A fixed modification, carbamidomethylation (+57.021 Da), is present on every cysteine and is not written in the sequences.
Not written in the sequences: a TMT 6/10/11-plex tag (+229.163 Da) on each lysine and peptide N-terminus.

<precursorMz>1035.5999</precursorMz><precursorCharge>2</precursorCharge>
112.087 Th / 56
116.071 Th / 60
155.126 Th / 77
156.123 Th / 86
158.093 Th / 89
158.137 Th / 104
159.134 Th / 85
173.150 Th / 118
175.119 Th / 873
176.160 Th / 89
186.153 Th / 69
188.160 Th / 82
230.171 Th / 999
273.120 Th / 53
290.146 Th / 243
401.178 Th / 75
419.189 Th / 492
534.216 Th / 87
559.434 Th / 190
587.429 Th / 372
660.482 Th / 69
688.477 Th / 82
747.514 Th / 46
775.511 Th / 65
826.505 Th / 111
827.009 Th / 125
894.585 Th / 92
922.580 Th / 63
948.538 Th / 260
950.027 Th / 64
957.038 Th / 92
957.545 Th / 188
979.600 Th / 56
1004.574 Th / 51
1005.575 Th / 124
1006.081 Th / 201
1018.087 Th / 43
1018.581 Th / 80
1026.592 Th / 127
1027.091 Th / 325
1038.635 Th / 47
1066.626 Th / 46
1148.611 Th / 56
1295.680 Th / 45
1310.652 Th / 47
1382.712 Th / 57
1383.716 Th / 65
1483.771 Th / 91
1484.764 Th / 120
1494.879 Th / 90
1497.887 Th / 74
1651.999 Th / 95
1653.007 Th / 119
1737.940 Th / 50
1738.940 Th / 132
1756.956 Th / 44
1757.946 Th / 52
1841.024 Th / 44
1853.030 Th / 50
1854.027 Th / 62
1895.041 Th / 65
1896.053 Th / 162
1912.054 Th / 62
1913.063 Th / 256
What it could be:
1. KTSFGSLKDEDR, probability 99%
Modifications: only the fixed ones
Molecular formula: C82[13C]12H155N20[15N]3O28
Precursor error: +6.1 ppm
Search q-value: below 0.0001
Measured neutral mass: 2069.185 Da
Order not fixed by the main ion series: L7-K8
Fragment matches:
Imm-R-NH3 112.087
y1-NH3 158.093
y1 175.119
cleaved tag 230.171
y2-NH3 273.120
y2 290.146
y3-H2O 401.178
y3 419.189
y4 534.216
a1 559.434
b1 587.429
a2 660.482
b2 688.477
a3 747.514
b3 775.511
b9^2+ 826.505
b9^2+ isotope 827.009
a4 894.585
b4 922.580
b11^2+ 948.538
b5 979.600
precursor-H2O^2+ 1026.592
precursor-NH3^2+ 1027.091
a6 1038.635
b6 1066.626
y8 1148.611
y9 1295.680
y10 1382.712
y10 isotope 1383.716
y11 1483.771
y11 isotope 1484.764
b9 1651.999
b9 isotope 1653.007

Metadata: organism=Mus musculus. Gastrocnemius or tibialis anterior lysed in SDC, trypsin digested, TMT 10-plex labeled, high-pH fractionated into 12 fractions; nanoLC (EASY-nLC 1000, C18, 90 min gradient) on Q Exactive HF, HCD. Conditions of this sample: material: skeletal muscle. Cleavage enzyme: trypsin. The peptides were measured on Q Exactive HF.